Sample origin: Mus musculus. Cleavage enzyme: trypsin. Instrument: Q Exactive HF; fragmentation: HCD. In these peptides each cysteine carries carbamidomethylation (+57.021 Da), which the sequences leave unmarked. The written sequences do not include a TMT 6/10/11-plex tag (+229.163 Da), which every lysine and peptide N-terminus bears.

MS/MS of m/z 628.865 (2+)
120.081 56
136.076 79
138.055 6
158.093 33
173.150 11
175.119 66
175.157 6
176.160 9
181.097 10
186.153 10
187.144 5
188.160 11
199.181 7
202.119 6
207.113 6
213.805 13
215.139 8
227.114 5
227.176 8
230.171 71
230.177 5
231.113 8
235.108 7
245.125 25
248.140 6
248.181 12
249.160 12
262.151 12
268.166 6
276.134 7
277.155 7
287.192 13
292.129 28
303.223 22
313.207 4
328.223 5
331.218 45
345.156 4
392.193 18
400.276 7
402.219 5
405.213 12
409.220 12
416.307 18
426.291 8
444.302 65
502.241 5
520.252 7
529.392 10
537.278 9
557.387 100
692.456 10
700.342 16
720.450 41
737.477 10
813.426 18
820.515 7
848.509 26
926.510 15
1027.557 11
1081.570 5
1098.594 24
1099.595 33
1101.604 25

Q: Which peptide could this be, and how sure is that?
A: TILYQFSR
Confidence: very high, 99%

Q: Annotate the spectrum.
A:
120.081,Imm-F
136.076,Imm-Y
158.093,y1-NH3
175.119,y1
199.181,internal-IL-CO
207.113,internal-FS-CO
227.176,internal-IL
230.171,whole tag
235.108,internal-FS
245.125,y2-NH3
248.140,internal-QF-CO
249.160,internal-LY-CO
262.151,y2
276.134,internal-QF
277.155,internal-LY
292.129,internal-YQ
303.223,a1
331.218,b1
392.193,y3-NH3
405.213,internal-LYQ
409.220,y3
416.307,a2
426.291,b2-H2O
444.302,b2
520.252,y4-NH3
529.392,a3
537.278,y4
557.387,b3
692.456,a4
700.342,y5
720.450,b4
813.426,y6
820.515,a5
848.509,b5
926.510,y7

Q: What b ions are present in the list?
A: b1, b2, b3, b4 and b5.

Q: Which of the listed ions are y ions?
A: y1, y2, y3, y4, y5, y6 and y7.